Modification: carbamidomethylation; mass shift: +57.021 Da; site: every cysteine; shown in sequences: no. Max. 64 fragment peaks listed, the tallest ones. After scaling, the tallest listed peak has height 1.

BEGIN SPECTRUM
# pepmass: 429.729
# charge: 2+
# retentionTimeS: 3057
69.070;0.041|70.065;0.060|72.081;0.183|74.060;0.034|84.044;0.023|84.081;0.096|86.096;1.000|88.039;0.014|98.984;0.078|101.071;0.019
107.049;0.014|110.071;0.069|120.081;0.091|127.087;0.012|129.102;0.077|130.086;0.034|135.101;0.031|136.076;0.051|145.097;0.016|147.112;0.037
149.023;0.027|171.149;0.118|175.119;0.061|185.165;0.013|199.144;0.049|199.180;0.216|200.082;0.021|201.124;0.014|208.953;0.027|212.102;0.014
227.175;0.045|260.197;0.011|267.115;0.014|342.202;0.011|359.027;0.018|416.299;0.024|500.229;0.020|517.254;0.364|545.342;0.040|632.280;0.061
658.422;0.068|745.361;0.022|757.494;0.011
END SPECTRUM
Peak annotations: y1 +R = 175.119 | y4 +PNM = 517.254 | y5 +D = 632.280 | y6 +L = 745.361 | b2 +IL = 227.175 | b3 +D = 342.202 | y4-NH3 = 500.229 | a2 = 199.180 | internal-PN = 212.102 | imm. P = 70.065 | imm. L/I = 86.096 | imm. D = 88.039
First choice: ILDPNMR
Conf.: 95%
Alternatives: none in contention
Molecular formula: C36H63N11O11S | Theoretical neutral mass: 857.4429 Da | Protein's organism: Helicobacter pylori

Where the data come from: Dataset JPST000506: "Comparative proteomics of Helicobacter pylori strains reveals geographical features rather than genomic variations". The sample: organism: Helicobacter pylori. Cleaved with trypsin.